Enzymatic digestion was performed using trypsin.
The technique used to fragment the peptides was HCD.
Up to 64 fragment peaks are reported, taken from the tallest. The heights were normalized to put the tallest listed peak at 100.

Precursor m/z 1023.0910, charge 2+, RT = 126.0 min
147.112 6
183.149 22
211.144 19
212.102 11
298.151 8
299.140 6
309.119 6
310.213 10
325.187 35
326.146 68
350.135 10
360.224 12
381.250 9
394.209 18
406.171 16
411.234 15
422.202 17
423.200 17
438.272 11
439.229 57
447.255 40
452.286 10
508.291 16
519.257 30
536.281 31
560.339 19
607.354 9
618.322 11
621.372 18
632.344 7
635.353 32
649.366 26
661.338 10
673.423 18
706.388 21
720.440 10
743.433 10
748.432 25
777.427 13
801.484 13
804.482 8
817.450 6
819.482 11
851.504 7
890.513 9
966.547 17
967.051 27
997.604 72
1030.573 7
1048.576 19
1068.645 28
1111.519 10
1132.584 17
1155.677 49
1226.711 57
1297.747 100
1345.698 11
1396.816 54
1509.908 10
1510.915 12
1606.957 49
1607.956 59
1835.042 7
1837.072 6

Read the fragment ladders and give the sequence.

The precursor sits at m/z 1023.0910 with charge 2+, so the neutral mass is 2044.167 Da.

y ions, from the C-terminus, starting at water plus a proton (19.018):
y1 147.112: +128.094 = K
y ion 360.224: +213.112 = possibly G + R, or N + V
y ion 447.255: +87.031 = S
y ion 560.339: +113.084 = L/I
y ion 673.423: +113.084 = L/I
y ion 801.484: +128.061 = Q
y ion 997.604: +196.120 = possibly P + V
y ion 1068.645: +71.041 = A
y ion 1155.677: +87.032 = S
y ion 1226.711: +71.034 = A
y ion 1297.747: +71.036 = A
y ion 1396.816: +99.069 = V
y ion 1509.908: +113.092 = L/I
y ion 1606.957: +97.049 = P
y ion 1835.042: +228.085 = possibly M + P, or N + N
Spacing between the final y ion and MH+: 210.13 = possibly L/I + P

Beginning at a proton (1.007), read the b ions from the N-terminus:
b2 211.144: +210.137 = possibly L/I + P
b ion 325.187: +114.043 = a mass that would fit N, or G + G
b ion 439.229: +114.042 = N
b ion 536.281: +97.052 = P
b ion 649.366: +113.085 = L/I
b ion 748.432: +99.066 = V
b ion 819.482: +71.050 = A
b ion 890.513: +71.031 = A
b ion 1048.576: +158.063 = possibly A + S, or G + T

So far the sequence reads {210.137}{114.043}NPLVAASA{196.120}QLLS{213.112}K, with masses in place of the unread parts. Mass does not tell L from I, so L stands for either.

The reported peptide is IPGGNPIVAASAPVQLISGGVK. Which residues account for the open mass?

IP accounts for the 210.137 gap (calc. 210.137).
GG accounts for the 114.043 gap (calc. 114.043).
PV accounts for the 196.120 gap (calc. 196.121).
GGV accounts for the 213.112 gap (calc. 213.111).
The whole peptide comes to 2044.168 Da, against 2044.167 measured.

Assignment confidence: 99%
Labelled peaks:
| m/z | ion |
|---|---|
| 1297.747 | y14 |
| 997.604 | y10 |
| 326.146 | int(PGGN) |
| 1607.956 | y17+i |
| 439.229 | b5 |
| 1226.711 | y13 |
| 1396.816 | y15 |
| 1155.677 | y12 |
| 1606.957 | y17 |
| 447.255 | y5 |
| 325.187 | b4 |
| 536.281 | b6 |
| 519.257 | b6-17 |
| 1068.645 | y11 |
| 967.051 | y21^2+i |
| 649.366 | b7 |
| 748.432 | b8 |
| 183.149 | a2 |
| 211.144 | b2 |
| 1048.576 | b12 |
| 560.339 | y6 |
| 621.372 | a7 |
| 673.423 | y7 |
| 966.547 | y21^2 |
| 423.200 | int(PGGNP) |
| 422.202 | b5-17 |
| 508.291 | a6 |
| 411.234 | a5 |
| 801.484 | y8 |
| 360.224 | y4 |
| 1510.915 | y16+i |
| 819.482 | b9 |
| 212.102 | int(NP) |
| 438.272 | int(PVQL) |
| 310.213 | int(PIV) |
| 452.286 | int(PIVAA) |
| 1509.908 | y16 |
| 720.440 | a8 |
| 890.513 | b10 |
| 381.250 | int(PIVA) |
| 632.344 | b7-17 |
| 1835.042 | y20 |
| 1030.573 | b12-18 |
| 147.112 | y1 |